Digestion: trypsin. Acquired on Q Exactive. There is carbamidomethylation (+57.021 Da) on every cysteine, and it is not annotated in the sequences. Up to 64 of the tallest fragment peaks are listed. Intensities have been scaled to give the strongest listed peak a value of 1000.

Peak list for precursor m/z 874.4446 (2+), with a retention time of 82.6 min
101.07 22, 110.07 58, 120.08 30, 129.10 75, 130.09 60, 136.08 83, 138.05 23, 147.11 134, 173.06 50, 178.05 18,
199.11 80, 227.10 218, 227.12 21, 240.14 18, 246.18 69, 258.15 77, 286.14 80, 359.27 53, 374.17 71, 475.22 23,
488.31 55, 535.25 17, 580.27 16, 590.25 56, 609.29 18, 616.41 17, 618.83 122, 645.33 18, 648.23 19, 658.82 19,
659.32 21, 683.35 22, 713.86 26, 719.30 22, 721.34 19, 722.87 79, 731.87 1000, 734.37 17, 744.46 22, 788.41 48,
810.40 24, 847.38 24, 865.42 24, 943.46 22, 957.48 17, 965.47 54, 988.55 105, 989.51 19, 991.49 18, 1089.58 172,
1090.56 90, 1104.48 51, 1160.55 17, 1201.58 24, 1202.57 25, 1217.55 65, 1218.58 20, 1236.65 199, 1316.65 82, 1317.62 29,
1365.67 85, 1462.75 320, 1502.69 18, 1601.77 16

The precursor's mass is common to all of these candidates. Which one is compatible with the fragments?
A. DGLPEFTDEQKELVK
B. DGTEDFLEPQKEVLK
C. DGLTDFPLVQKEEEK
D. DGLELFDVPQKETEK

A, that is, DGLPEFTDEQKELVK. Count of matched b and y ions: 18 for A, 8 for B, 7 for C and 7 for D.

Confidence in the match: 0.99
Matched peaks: {"immonium Q": 101.07, "immonium F": 120.08, "y1-H2O": 129.10, "y1-NH3": 130.09, "y1": 147.11, "b2": 173.06, "PE-CO internal": 199.11, "PE internal": 227.10, "y2": 246.18, "a3": 258.15, "b3": 286.14, "y3": 359.27, "PEF internal": 374.17, "y4": 488.31, "PEFTD internal": 590.25, "y5": 616.41, "y10++": 618.83, "y11++": 683.35, "y12-H2O++": 722.87, "y12++": 731.87, "y6": 744.46, "y13++": 788.41, "y9": 1089.58, "y10": 1236.65, "y11": 1365.67, "y12": 1462.75, "b13": 1502.69, "b14": 1601.77}